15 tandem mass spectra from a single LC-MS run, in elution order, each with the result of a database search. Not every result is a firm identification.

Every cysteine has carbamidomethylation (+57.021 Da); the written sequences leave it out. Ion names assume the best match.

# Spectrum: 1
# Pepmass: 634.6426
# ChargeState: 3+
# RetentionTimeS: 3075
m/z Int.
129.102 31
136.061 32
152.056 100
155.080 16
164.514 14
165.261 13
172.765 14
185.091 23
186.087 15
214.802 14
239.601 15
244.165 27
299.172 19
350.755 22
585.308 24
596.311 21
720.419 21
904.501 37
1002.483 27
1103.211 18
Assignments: 904.501 y9-H3PO4, 129.102 y1-H2O, 1002.483 y9, 244.165 y2, 720.419 y7-H3PO4, 299.172 b3, 186.087 b2
ID: QGLGPASTTSPSPGPRS[Phospho]PK (0.80); or QGLGPASTTSPS[Phospho]PGPRSPK (0.05)
Too few site-determining ions to place the modification firmly.
Taxon: Homo sapiens

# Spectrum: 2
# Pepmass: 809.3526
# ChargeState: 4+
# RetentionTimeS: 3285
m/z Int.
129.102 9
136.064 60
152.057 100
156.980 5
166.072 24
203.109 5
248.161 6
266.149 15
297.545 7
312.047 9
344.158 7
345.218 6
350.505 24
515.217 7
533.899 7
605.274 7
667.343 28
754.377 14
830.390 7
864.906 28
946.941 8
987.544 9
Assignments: 667.343 y7, 864.906 y18(2+), 266.149 b3-H3PO4, 754.377 y8, 129.102 y1-H2O, 248.161 y2
ID: S[Phospho]PVGKS[Phospho]PPSTGSTYGSSQKEESAASGGAAYTK (0.25); or S[Phospho]PVGKSPPSTGS[Phospho]TYGSSQKEESAASGGAAYTK (0.05); or S[Phospho]PVGKSPPS[Phospho]TGSTYGSSQKEESAASGGAAYTK (0.05)
Too few site-determining ions to place the modification firmly.

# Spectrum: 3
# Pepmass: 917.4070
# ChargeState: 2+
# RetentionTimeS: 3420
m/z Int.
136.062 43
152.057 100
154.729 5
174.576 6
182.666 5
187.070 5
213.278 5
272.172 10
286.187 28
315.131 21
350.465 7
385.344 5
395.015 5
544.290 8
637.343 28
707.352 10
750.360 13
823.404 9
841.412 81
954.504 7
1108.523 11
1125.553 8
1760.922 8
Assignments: 841.412 y8, 315.131 b3, 1108.523 y11-NH3, 272.172 y2, 823.404 y8-H2O, 544.290 y5, 1125.553 y11, 954.504 y9, 187.070 b2
ID: GEQVS[Phospho]QNGLPAEQGSPR (0.90)
PTMs: phosphorylation on S5
Error: -3.3 ppm
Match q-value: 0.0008
Taxon: Homo sapiens

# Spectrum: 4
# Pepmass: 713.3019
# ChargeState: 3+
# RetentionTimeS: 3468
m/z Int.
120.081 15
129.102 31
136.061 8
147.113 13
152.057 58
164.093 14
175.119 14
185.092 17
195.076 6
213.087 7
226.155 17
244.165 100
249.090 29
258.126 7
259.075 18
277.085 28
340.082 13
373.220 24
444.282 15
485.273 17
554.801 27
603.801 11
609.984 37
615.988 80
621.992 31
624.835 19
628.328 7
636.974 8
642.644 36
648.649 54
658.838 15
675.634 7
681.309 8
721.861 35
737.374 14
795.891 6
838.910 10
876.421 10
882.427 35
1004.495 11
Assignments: 244.165 y2, 882.427 y17-H3PO4(2+), 721.861 y14-H3PO4(2+), 129.102 y1-H2O, 249.090 a2, 277.085 b2, 259.075 b2-H2O, 226.155 y2-H2O, 120.081 imm F, 658.838 y12(2+), 444.282 y4, 147.113 y1, 1004.495 y9, 838.910 y16-H3PO4(2+), 876.421 y8, 213.087 b2-CH4SO
ID: M[Oxidation]ESSFGS[Phospho]PSKQESSESLPK (0.95)
PTMs: oxidation on M1 and phosphorylation on S7
Error: -3.9 ppm
Taxon: Homo sapiens

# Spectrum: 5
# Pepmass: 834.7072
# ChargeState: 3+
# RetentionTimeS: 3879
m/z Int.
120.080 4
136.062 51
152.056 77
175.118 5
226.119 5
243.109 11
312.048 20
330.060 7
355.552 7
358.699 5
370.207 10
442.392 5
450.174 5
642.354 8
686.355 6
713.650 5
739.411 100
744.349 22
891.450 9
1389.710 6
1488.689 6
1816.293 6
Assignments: 739.411 y7, 744.349 y15(2+), 370.207 y7(2+), 642.354 y6, 1389.710 y15-H3PO4, 226.119 internal-PAG, 175.118 y1
ID: QENCGAQQVPAGPGTST[Phospho]PPSSPVR (0.35); or QENCGAQQVPAGPGTS[Phospho]TPPSSPVR (0.15); or QENCGAQQVPAGPGT[Phospho]STPPSSPVR (0.10)
Too few site-determining ions to place the modification firmly.

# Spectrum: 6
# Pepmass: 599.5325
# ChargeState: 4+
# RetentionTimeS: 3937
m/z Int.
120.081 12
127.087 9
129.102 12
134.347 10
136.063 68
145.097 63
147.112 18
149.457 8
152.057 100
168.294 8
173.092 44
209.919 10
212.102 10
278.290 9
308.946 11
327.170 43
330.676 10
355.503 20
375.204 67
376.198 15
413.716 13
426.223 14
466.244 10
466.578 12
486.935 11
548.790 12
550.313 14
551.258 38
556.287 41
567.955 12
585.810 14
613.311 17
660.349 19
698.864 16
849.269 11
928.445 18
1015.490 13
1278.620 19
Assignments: 375.204 y3, 145.097 a2, 173.092 b2, 1278.620 y12-H3PO4, 147.112 y1, 928.445 y8, 613.311 y5, 1015.490 y9, 129.102 y1-H2O, 212.102 b3-H2O
ID: ATGNDLRPPPPS[Phospho]PSSDLTHPMK (0.85)
PTMs: phosphorylation on S12
Error: -1.3 ppm
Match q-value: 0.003
Taxon: Homo sapiens

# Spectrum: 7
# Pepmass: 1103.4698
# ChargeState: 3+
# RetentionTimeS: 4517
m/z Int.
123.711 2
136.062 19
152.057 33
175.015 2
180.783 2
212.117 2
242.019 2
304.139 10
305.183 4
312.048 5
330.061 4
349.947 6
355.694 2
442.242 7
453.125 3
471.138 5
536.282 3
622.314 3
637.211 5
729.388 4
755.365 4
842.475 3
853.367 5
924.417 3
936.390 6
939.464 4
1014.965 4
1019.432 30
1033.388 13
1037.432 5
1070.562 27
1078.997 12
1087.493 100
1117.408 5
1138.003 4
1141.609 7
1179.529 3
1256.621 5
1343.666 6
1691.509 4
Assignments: 1087.493 y21(2+), 1070.562 y10, 1078.997 y21-NH3(2+), 304.139 b3-H3PO4, 442.242 y4, 1141.609 y11, 936.390 b9-H3PO4, 1343.666 y13, 1117.408 b10-H2O, 1037.432 b10-H3PO4, 1256.621 y12, 471.138 b4-H3PO4, 729.388 y7, 305.183 y3, 1138.003 y22(2+), 842.475 y8
ID: S[Phospho]PHS[Phospho]PSPIATPPSQSSSCSDAPMLSTVHSAK (0.75); or S[Phospho]PHSPS[Phospho]PIATPPSQSSSCSDAPMLSTVHSAK (0.10)
Too few site-determining ions to place the modification firmly.
Taxon: Homo sapiens

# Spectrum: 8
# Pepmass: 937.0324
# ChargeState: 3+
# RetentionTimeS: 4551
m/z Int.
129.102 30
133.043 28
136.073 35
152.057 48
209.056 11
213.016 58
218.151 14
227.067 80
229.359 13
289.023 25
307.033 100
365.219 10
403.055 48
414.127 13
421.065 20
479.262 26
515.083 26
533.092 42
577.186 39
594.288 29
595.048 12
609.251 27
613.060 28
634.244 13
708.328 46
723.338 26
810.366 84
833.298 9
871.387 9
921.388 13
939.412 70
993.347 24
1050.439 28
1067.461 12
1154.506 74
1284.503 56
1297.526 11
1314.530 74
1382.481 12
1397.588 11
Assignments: 810.366 y7, 1154.506 y10, 1314.530 y11, 939.412 y8, 1284.503 b11-H3PO4, 708.328 b6, 136.073 imm Y, 129.102 y1-H2O, 594.288 y5, 133.043 imm C(cam), 1050.439 y9-NH3, 609.251 b5, 723.338 y6, 479.262 y4, 218.151 y2, 921.388 y8-H2O, 1067.461 y9, 1382.481 b11, 1397.588 b12-H3PO4, 1297.526 y11-NH3, 365.219 y3, 871.387 b7
ID: SKDYDVYS[Phospho]DNDICSQESEDNFAK (0.99)
PTMs: phosphorylation on S8
Error: +0.3 ppm
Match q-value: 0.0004
Taxon: Homo sapiens

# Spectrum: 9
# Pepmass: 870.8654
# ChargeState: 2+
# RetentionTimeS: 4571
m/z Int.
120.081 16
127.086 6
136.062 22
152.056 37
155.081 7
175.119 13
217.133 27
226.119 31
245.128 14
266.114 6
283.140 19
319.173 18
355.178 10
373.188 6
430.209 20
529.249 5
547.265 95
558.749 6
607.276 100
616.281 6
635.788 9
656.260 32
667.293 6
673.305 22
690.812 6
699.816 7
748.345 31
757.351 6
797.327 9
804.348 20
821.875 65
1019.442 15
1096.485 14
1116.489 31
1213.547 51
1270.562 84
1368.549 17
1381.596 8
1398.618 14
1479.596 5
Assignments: 547.265 y5, 1270.562 y13-H3PO4, 821.875 precursor-H3PO4(2+), 1213.547 y12-H3PO4, 656.260 y12(2+), 226.119 internal-PQ, 1116.489 y11-H3PO4, 748.345 y15-H3PO4(2+), 217.133 a2, 673.305 y7-H3PO4, 804.348 y8-H3PO4, 430.209 b4, 283.140 internal-PQG, 319.173 y3, 1368.549 y13, 120.081 imm F, 1019.442 y10-H3PO4, 1096.485 b11-H3PO4, 245.128 b2, 1398.618 y14-H3PO4, 175.119 y1, 355.178 b3-H2O, 635.788 y13-H3PO4(2+), 797.327 y15(2+), 1381.596 b14-H3PO4, 699.816 y14-H3PO4(2+), 155.081 internal-GP, 558.749 y11-H3PO4(2+), 373.188 b3, 616.281 y6-H3PO4, 127.086 internal-GP-CO
ID: FPQGPPSQMGS[Phospho]PMGSR (0.99)
PTMs: phosphorylation on S11
Error: +0.1 ppm
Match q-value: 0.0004
Taxon: Homo sapiens

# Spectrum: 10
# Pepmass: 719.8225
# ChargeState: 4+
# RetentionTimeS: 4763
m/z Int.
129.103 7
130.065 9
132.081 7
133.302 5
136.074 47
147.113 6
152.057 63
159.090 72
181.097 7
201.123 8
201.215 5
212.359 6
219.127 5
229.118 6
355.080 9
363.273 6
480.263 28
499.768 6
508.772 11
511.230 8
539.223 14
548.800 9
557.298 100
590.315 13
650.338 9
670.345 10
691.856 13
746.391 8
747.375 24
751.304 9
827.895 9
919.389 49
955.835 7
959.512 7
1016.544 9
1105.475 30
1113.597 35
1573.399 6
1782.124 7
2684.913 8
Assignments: 557.298 y12(2+), 159.090 imm W, 919.389 b9, 136.074 imm Y, 1113.597 y12, 1105.475 b10, 480.263 y10(2+), 539.223 b5, 691.856 y14-H3PO4(2+), 590.315 y6, 508.772 y11(2+), 650.338 y13(2+), 1016.544 y11, 751.304 b7, 511.230 a5, 129.103 y1-H2O, 959.512 y10, 499.768 y11-H2O(2+), 147.113 y1
ID: DASQHPDPAWYQT[Phospho]WPGPGSKPSASTK (0.70); or DASQHPDPAWY[Phospho]QTWPGPGSKPSASTK (0.20)
Too few site-determining ions to place the modification firmly.
Taxon: Homo sapiens

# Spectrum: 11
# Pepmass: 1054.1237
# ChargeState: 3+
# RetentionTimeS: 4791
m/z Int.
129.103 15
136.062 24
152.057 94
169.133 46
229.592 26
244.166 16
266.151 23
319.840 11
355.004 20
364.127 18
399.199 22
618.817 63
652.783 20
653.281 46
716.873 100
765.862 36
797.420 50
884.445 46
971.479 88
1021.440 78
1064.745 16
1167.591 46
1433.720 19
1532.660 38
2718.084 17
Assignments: 716.873 y14-H3PO4(2+), 971.479 y9, 1021.440 b10-H3PO4, 618.817 y12-H3PO4(2+), 797.420 y7, 884.445 y8, 1167.591 y11, 1532.660 b15-H3PO4, 765.862 y14(2+), 399.199 y3, 652.783 b13-H3PO4(2+), 364.127 internal-PVS[Phospho], 129.103 y1-H2O
ID: SLGYHGSSYS[Phospho]PEGVEPVS[Phospho]PVSSPSLTHDK (0.40); or S[Phospho]LGYHGSSYSPEGVEPVS[Phospho]PVSSPSLTHDK (0.25); or SLGYHGS[Phospho]SYSPEGVEPVS[Phospho]PVSSPSLTHDK (0.15); or SLGYHGSS[Phospho]YSPEGVEPVS[Phospho]PVSSPSLTHDK (0.10)
Too few site-determining ions to place the modification firmly.
Taxon: Homo sapiens

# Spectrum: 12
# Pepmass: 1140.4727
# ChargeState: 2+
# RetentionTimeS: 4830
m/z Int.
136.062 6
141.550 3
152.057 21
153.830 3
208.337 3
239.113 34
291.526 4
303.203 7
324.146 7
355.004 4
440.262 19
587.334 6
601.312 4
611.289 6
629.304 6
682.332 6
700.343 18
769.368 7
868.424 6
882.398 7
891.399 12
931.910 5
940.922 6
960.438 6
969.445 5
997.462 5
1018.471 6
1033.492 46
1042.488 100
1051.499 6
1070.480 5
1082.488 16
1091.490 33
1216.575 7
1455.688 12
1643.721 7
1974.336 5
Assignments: 239.113 b2, 1091.490 precursor-H3PO4(2+), 440.262 y4, 700.343 b7, 303.203 y3, 769.368 b8-H3PO4, 682.332 b7-H2O, 629.304 b6, 611.289 b6-H2O, 587.334 y5, 868.424 b9-H3PO4, 601.312 a6
ID: HTFSGVAS[Phospho]VESS[Phospho]SGEAFHVGK (0.30); or HTFSGVAS[Phospho]VES[Phospho]SSGEAFHVGK (0.30); or HTFSGVAS[Phospho]VESSS[Phospho]GEAFHVGK (0.25)
Too few site-determining ions to place the modification firmly.
Taxon: Bos taurus

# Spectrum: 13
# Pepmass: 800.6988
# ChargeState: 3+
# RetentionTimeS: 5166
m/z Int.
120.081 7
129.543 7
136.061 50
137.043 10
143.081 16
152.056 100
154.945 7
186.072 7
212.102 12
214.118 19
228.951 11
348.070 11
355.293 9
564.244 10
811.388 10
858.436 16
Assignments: 214.118 b3, 858.436 y8-H3PO4, 143.081 b2
ID: AAAASAAEAGIATTGTEDS[Phospho]DDALLK (0.25); or AAAASAAEAGIATTGT[Phospho]EDSDDALLK (0.10); or AAAAS[Phospho]AAEAGIATTGTEDSDDALLK (0.10); or AAAASAAEAGIAT[Phospho]TGTEDSDDALLK (0.05)
Too few site-determining ions to place the modification firmly.

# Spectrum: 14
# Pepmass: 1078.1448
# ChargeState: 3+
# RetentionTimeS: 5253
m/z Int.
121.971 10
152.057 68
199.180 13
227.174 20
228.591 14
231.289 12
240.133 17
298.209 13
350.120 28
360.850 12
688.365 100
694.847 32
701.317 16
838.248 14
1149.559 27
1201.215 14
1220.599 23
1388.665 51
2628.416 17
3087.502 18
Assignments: 688.365 y6, 1388.665 y13, 694.847 y13(2+), 1149.559 y10, 1220.599 y11, 227.174 b2, 240.133 internal-PAA, 199.180 a2, 298.209 b3
ID: LLAASGSNS[Phospho]PTRSES[Phospho]PEPAATCSLPSDLTR (0.20); or LLAASGS[Phospho]NSPTRSES[Phospho]PEPAATCSLPSDLTR (0.05); or LLAASGSNSPTRS[Phospho]ES[Phospho]PEPAATCSLPSDLTR (0.05)
Too few site-determining ions to place the modification firmly.

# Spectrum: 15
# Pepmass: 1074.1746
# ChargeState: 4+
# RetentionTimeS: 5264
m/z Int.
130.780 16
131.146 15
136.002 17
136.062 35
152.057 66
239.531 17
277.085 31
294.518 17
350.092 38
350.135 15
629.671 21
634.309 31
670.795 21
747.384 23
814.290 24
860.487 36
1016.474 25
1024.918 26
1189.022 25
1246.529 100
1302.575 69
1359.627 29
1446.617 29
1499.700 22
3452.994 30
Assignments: 1246.529 y21(2+), 860.487 y7, 277.085 b2, 634.309 y5, 1359.627 y23(2+), 1189.022 y20(2+), 1016.474 y17(2+), 747.384 y6, 1499.700 y13-H2O
ID: M[Oxidation]ESEGGADDS[Phospho]AEEGDLLDDDDNEDRGDDQLELIKDDEK (0.30); or M[Oxidation]ES[Phospho]EGGADDSAEEGDLLDDDDNEDRGDDQLELIKDDEK (0.30)
Too few site-determining ions to place the modification firmly.

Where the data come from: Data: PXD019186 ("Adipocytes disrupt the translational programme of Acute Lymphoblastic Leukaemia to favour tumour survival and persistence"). Sample organism: Homo sapiens. Conditions of this sample: strain: Nalm-6; material: leukaemia cells isolated from co-culture; health: acute lymphoblastic leukaemia; medium: RPMI 1640 with 10% FBS; extract: phosphopeptides (TiO2 enrichment). Proteins were proteolysed with trypsin. Instrument of acquisition: Q Exactive.